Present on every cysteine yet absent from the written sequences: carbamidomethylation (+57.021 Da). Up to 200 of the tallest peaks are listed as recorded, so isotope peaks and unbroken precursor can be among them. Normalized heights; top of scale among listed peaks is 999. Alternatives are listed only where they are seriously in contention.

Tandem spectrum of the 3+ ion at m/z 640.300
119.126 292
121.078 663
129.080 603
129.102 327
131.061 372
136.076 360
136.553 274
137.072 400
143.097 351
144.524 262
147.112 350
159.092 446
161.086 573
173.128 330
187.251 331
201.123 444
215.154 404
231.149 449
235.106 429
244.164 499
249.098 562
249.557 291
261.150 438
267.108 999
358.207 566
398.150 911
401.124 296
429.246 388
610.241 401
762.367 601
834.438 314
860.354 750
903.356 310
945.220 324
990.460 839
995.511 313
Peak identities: 147.112: y1+ +K | 244.164: y2+ +P | 358.207: y3+ +N | 429.246: y4+ +A | 762.367: y6+ +M[+15.9949]W | 267.108: b2+ +EH | 398.150: b3+ +M | 860.354: b7+ | 129.102: y1-H2O+ | 249.098: b2-H2O+ | 159.092: immonium W
Leading candidate: EHMFTVDPTVM[+15.9949]WANPK
Confidence: high
PTMs: oxidation on M11 | Chemical formula: C86H127N21O25S2 | Calculated monoisotopic mass: 1917.8753 Da | Intensity explained: 39% | Cleavages seen: 8 of 15 | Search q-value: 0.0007 | Residues the ladder does not order: E1-H2, F4-D7, P8-V10, M11-W12

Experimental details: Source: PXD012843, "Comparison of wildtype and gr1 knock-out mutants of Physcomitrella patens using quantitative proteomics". The sample derives from Physcomitrium patens. Experimental condition: material: protonema; treatment: low light; mixed genotypes: wild type background (plastid roGFP2 sensor line) and gr1 knockout. Proteolytic enzyme: trypsin. Instrument: Q Exactive, HCD.